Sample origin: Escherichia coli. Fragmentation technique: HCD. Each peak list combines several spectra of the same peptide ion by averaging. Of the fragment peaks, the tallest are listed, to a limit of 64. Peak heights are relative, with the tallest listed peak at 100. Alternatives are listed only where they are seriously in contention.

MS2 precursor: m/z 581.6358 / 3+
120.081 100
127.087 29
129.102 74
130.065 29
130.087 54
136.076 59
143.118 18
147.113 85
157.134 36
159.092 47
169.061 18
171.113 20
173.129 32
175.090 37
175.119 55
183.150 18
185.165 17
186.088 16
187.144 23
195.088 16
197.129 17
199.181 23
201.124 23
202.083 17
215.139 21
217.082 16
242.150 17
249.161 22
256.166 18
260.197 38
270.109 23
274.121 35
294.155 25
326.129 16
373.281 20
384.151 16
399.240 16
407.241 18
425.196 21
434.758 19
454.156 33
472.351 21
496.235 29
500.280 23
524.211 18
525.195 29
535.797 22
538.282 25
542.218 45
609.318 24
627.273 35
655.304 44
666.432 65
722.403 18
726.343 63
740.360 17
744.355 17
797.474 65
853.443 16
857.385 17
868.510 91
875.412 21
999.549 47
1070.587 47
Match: QGTDSALAMAMGHVILK
Confidence: 0.99
Mods: none | Formula: C74H127N21O23S2 | Intensity explained: 57% | Cleavages seen: 10 of 16 | Species: Escherichia coli | Order not fixed by the main ion series: Q1-G2, T3-L7, G12-H13
Fragment matches: 147.113 y1 | 260.197 y2 | 373.281 y3 | 187.144 y3^2+ | 472.351 y4 | 666.432 y6 | 797.474 y7 | 399.240 y7^2+ | 868.510 y8 | 434.758 y8^2+ | 999.549 y9 | 500.280 y9^2+ | 1070.587 y10 | 535.797 y10^2+ | 186.088 b2 | 744.355 b8 | 129.102 y1-H2O | 130.087 y1-NH3 | 169.061 b2-NH3 | 270.109 b3-NH3 | 384.151 b4-H2O | 542.218 b6-H2O | 655.304 b7-H2O | 726.343 b8-H2O | 857.385 b9-H2O | 627.273 b13-H2O^2+ | 195.088 int GH | 217.082 int TD | 256.166 int ALA | 274.121 int AMA | 294.155 int GHV | 326.129 int MGH | 407.241 int GHVI | 425.196 int MGHV